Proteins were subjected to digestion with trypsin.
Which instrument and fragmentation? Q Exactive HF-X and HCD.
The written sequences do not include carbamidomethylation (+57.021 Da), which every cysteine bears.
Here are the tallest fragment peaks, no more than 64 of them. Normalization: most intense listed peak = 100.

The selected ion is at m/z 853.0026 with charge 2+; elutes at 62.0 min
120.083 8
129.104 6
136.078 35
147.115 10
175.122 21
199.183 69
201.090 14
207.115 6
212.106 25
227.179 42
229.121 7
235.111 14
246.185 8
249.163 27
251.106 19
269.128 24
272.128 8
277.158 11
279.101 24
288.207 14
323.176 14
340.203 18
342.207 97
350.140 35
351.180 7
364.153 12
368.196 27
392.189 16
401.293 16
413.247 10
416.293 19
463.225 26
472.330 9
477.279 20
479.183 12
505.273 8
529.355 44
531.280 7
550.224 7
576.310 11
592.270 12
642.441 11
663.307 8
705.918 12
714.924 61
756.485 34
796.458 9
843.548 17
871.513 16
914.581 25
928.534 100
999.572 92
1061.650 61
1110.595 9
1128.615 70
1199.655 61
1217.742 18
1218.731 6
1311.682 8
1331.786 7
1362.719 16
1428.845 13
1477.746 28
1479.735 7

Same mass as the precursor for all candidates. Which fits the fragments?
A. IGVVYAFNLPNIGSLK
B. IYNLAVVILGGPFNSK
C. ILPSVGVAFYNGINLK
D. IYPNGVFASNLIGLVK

Choice D, IYPNGVFASNLIGLVK.

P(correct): 0.99
Fragment annotation:
120.08  immonium F
129.10  y1-H2O
136.08  immonium Y
147.12  y1
246.19  y2
249.16  a2
269.13  internal-PNG
277.16  b2
368.20  internal-PNGV
416.29  y4
705.92  y14-H2O++
714.92  y14++
796.46  y15++
843.55  y8
914.58  y9
1061.65  y10
1217.74  y12
1331.79  y13
1428.85  y14
Apparently also in the isolation window: LLDYAEAGDNIGALLR (2+, m/z 852.46): y1 175.12, b2 227.18, y2 288.21, b3 342.21, y3 401.29, y4 472.33, b4 505.27, y5 529.36, b5 576.31, y6 642.44, y7 756.49, y8 871.51, y9 928.53, y10 999.57, y11 1128.62, y12 1199.66, y13 1362.72, y14 1477.75